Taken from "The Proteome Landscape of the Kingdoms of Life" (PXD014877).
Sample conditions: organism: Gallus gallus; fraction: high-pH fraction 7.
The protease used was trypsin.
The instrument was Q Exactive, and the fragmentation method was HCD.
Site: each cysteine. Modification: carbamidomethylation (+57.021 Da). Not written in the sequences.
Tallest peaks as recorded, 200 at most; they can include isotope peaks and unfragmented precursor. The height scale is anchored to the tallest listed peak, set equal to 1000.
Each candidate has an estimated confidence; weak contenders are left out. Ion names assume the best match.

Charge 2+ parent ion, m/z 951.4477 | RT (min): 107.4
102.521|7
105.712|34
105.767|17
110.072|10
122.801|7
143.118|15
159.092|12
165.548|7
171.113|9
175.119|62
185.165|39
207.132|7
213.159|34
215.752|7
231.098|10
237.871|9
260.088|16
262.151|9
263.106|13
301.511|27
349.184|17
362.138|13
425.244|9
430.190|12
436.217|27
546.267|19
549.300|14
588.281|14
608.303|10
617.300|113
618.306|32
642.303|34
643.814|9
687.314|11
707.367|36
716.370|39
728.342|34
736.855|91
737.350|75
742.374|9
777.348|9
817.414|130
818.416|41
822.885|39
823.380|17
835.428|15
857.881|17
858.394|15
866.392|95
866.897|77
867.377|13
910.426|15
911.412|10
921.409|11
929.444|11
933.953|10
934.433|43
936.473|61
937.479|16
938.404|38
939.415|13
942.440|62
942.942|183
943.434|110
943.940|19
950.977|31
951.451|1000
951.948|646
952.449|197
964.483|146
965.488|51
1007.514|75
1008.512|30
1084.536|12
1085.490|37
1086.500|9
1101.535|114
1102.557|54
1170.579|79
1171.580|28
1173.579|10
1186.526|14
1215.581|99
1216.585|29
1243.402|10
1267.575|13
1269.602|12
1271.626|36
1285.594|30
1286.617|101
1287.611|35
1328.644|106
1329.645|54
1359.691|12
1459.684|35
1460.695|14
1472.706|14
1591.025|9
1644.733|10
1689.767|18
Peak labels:
y1	175.119
y4	546.267
y5	617.300
y6	716.370
y7	817.414
y8	964.483
y9	1101.535
y10	1215.581
y10^2+	608.303
y11	1286.617
y11^2+	643.814
y12	1472.706
y12^2+	736.855
y14	1644.733
y14^2+	822.885
y15^2+	866.392
b2	171.113
b5	430.190
b7	687.314
b9	938.404
b10	1085.490
b11	1186.526
b12	1285.594
y9-NH3	1084.536
y11-NH3	1269.602
y12-NH3^2+	728.342
y15-NH3^2+	857.881
b12-H2O	1267.575
a2	143.118
precursor-H2O^2+	942.440
precursor-NH3^2+	942.942
precursor^2+	951.451
int. SGD	260.088
immonium H	110.072
immonium W	159.092
y5 M+1	618.306
y12^2+ M+1	737.350
y7 M+1	818.416
y14^2+ M+1	823.380
y15^2+ M+1	866.897
b9 M+1	939.415
precursor^2+ M+1	951.948
precursor^2+ M+2	952.449
y8 M+1	965.488
b10 M+1	1086.500
y10 M+1	1216.585
y11 M+1	1287.611
Plausible peptides:
#1 GISGDWANHFTVAQNER - confident, 99%
PTMs: none; Error: -0.4 ppm; Share of listed intensity explained: 74%; Cleavages seen: 12 of 16; Source protein: Sulfotransferase (SULT1E1, F1NMA2); Position in protein: 258-274; Taxon: Gallus gallus